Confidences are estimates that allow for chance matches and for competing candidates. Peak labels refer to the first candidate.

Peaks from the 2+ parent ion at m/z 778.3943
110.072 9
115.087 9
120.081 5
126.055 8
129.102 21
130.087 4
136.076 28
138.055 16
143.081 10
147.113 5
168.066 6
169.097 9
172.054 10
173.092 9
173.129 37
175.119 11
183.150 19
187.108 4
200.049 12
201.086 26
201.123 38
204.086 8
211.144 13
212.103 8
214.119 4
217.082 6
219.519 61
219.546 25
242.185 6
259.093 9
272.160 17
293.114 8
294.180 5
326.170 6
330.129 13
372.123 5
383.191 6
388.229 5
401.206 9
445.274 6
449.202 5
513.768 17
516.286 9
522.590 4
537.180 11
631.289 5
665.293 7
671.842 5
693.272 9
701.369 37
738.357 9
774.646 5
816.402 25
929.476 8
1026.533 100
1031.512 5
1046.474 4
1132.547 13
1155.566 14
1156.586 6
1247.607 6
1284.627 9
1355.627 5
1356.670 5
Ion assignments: 175.119 -> y1 +R; 388.229 -> y4 +AAA; 516.286 -> y5 +Q; 701.369 -> y7 +GQ; 816.402 -> y8 +D; 929.476 -> y9 +L; 1026.533 -> y10 +P; 513.768 -> y10++; 1155.566 -> y11 +E; 1284.627 -> y12 +E; 201.123 -> b2 +SL; 272.160 -> b3 +A; 401.206 -> b4 +E; 383.191 -> b4-H2O; 173.129 -> a2; 115.087 -> int. AA-CO; 143.081 -> int. AA; 173.092 -> int. AE-CO; 183.150 -> int. PL-CO; 201.086 -> int. AE; 211.144 -> int. PL; 214.119 -> int. AAA; 259.093 -> int. EE; 326.170 -> int. PLD; 330.129 -> int. AEE
Assignment: SLAEEPLDGQQAAAR
Probability: 90%
Modified residues: none
Chemical formula: C64H106N20O25
Calculated mass: 1554.7638 Da
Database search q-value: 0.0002
Precursor neutral mass: 1554.774 Da
Order not fixed by the main ion series: S1-L2, G9-Q10

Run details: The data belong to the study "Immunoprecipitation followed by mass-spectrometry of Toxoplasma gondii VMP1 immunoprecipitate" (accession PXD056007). The origin of the sample is Toxoplasma gondii RH. The sample: strain: RH TIR1; material: tachyzoites grown in human foreskin fibroblasts; genotype: parental (RHTIR1); treatment: no auxin (IAA); time: 48 h post-infection; extract: anti-HA immunoprecipitate. Proteins were subjected to digestion with trypsin. These are HCD spectra acquired on Q Exactive HF.